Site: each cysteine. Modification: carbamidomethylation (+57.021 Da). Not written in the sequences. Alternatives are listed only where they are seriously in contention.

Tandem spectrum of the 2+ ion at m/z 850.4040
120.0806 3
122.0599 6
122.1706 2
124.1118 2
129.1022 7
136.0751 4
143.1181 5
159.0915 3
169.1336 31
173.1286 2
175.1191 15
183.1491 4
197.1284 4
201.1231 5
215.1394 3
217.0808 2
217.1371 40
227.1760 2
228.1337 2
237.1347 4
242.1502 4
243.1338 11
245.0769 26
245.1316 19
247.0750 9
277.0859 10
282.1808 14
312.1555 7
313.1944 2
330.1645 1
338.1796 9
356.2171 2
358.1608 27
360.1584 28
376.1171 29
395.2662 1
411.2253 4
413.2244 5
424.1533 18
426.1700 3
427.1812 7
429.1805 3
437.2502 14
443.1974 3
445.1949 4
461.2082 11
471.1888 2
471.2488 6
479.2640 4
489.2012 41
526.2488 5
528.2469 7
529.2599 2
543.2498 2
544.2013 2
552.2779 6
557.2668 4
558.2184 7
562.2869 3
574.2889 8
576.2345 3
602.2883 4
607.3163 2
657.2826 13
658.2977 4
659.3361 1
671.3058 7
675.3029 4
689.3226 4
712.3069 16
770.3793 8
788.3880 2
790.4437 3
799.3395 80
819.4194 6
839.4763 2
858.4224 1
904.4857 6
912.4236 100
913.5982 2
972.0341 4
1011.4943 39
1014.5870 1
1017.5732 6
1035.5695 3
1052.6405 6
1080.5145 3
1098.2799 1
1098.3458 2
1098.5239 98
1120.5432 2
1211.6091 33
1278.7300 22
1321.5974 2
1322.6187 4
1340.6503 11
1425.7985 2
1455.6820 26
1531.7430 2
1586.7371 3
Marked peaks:
| m/z | ion |
|---|---|
| 175.1191 | y1 +R |
| 338.1796 | y2 +Y |
| 437.2502 | y3 +V |
| 552.2779 | y4 +D |
| 712.3069 | y5 +C |
| 799.3395 | y6 +S |
| 912.4236 | y7 +I |
| 1011.4943 | y8 +V |
| 1098.5239 | y9 +S |
| 1211.6091 | y10 +L |
| 1340.6503 | y11 +E |
| 1455.6820 | y12 +D |
| 245.1316 | b2 +IM |
| 360.1584 | b3 +D |
| 489.2012 | b4 +E |
| 602.2883 | b5 +L |
| 689.3226 | b6 +S |
| 788.3880 | b7 +V |
| 1080.5145 | y9-H2O |
| 471.1888 | b4-H2O |
| 671.3058 | b6-H2O |
| 770.3793 | b7-H2O |
| 217.1371 | a2 |
| 461.2082 | a4 |
| 574.2889 | a5 |
| 173.1286 | LS-CO internal |
| 201.1231 | LS internal |
| 215.1394 | EL-CO internal |
| 217.0808 | DE-CO internal |
| 243.1338 | EL internal |
| 245.0769 | DE internal |
| 247.0750 | MD internal |
| 312.1555 | ELS-H2O internal |
| 330.1645 | ELS internal |
| 358.1608 | DEL internal |
| 376.1171 | MDE internal |
| 445.1949 | DELS internal |
| 136.0751 | imm(Y) |
Proposed peptide: IMDELSVISCDVYR
ID confidence: 0.99
Alternative assignments: n/a
Mods: only the fixed ones
Elemental formula: C72H118N18O25S2
Explained intensity: 71%
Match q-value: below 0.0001
Source protein: Phosphoenolpyruvate carboxylase (ppc, P00864)
Residues: 656-669
Organism: Escherichia coli

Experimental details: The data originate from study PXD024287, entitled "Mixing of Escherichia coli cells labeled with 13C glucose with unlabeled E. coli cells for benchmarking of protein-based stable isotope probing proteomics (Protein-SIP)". The sample comes from Escherichia coli. The digestion used trypsin. Peptides were fragmented with HCD and the spectra were recorded on Q Exactive Plus.